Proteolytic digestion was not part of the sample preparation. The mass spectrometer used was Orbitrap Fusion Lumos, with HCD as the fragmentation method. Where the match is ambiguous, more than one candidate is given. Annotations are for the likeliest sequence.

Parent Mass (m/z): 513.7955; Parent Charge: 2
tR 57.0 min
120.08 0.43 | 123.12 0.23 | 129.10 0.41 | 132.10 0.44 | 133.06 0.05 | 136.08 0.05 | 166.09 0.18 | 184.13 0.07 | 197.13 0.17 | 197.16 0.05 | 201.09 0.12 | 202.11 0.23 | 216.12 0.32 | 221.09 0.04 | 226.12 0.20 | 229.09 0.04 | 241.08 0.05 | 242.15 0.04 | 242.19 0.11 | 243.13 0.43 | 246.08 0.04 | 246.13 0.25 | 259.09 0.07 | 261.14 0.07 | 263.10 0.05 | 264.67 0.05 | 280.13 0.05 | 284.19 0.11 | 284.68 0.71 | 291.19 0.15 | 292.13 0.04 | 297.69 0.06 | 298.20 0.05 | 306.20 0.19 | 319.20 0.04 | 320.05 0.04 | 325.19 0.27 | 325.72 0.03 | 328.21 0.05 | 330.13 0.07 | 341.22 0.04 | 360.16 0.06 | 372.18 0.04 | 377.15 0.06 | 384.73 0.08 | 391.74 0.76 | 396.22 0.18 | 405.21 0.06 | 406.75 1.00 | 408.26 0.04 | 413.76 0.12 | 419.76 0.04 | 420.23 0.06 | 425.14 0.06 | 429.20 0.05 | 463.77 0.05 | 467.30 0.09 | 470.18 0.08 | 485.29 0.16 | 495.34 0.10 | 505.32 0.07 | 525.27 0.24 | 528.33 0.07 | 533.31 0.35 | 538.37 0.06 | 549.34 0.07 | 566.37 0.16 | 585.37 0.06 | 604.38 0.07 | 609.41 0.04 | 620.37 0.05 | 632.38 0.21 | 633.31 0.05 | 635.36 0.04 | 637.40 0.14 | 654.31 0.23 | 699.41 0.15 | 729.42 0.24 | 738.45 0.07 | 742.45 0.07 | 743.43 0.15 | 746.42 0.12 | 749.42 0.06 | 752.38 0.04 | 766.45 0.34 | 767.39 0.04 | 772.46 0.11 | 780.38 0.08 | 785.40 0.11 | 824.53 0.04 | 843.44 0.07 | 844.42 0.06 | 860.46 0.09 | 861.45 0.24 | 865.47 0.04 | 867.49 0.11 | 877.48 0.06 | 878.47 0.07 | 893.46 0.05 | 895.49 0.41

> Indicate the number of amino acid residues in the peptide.
Number of residues: 9.

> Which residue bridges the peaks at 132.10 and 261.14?
Spacing 129.04 -> glutamate (E), residue mass 129.04.

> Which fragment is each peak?
132.10 (y_1+ +I) | 261.14 (y_2+ +E) | 785.40 (y_7+) | 242.19 (b_2+ +KL) | 467.30 (b_4+ +PQ) | 566.37 (b_5+ +V) | 637.40 (b_6+ +A) | 319.20 (b_6++) | 766.45 (b_7+ +E) | 895.49 (b_8+ +E) | 243.13 (y_2-H2O+) | 372.18 (y_3-H2O+) | 767.39 (y_7-H2O+) | 549.34 (b_5-NH3+) | 620.37 (b_6-NH3+) | 749.42 (b_7-NH3+) | 877.48 (b_8-H2O+) | 878.47 (b_8-NH3+) | 538.37 (a_5+) | 609.41 (a_6+) | 738.45 (a_7+) | 867.49 (a_8+)

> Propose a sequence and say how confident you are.
KLPQVAEEI
Conf.: near certain, 99%
Other possibilities: nothing close
Further peaks fit a co-eluting peptide: KYGALVNNF, charge 2, m/z 513.27; its peaks: 166.09 (y_1+) | 280.13 (y_2+) | 420.23 (b_4+) | 533.31 (b_5+) | 632.38 (b_6+) | 746.42 (b_7+) | 860.46 (b_8+)